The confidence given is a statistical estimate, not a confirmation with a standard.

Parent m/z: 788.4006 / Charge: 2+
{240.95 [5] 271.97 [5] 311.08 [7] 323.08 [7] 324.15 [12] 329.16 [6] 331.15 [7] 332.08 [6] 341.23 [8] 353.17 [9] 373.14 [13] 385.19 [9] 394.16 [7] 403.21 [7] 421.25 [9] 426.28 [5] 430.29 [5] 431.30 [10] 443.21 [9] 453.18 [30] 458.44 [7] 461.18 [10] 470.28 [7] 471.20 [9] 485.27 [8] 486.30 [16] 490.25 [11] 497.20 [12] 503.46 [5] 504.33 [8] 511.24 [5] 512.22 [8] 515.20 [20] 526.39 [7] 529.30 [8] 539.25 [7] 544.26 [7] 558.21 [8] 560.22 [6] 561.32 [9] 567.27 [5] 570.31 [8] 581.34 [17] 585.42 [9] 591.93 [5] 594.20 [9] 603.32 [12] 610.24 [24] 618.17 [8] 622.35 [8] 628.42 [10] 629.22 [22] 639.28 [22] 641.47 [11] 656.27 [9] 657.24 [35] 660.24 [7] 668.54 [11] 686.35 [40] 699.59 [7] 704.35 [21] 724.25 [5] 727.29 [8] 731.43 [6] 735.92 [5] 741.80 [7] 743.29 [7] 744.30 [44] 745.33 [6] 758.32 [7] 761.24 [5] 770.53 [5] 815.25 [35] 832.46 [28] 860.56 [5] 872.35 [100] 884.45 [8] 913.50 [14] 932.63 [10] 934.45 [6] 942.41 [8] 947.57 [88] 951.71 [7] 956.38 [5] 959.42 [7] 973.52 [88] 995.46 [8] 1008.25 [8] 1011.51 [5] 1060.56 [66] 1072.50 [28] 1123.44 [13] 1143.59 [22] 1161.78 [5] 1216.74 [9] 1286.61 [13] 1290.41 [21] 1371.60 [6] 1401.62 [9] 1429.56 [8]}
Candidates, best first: {"TAIFAVTGAYQYDR": "firm, 99%"}
Precursor error: +8.7 ppm
Matched peaks: 453.18 is y3; 486.30 is b5-H2O; 504.33 is b5; 581.34 is y4; 585.42 is b6-H2O; 603.32 is b6; 686.35 is b7-H2O; 704.35 is b7; 727.29 is y5-NH3; 743.29 is b8-H2O; 744.30 is y5; 745.33 is y5 isotope; 815.25 is y6; 832.46 is b9; 872.35 is y7; 956.38 is y8-NH3; 973.52 is y8; 995.46 is b10; 1072.50 is y9; 1123.44 is b11; 1143.59 is y10; 1286.61 is b12; 1401.62 is b13

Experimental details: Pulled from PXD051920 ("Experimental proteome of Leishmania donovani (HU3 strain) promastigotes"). Derived from Leishmania donovani. Recorded for this sample: strain: HU3; material: promastigote cells; time: mid-logarithmic growth phase; medium: RPMI with 10% fetal bovine serum and hemin. The peptides result from digestion with trypsin. The instrument in this experiment was LTQ Orbitrap Velos. Fragment m/z values are accurate only to about 0.5.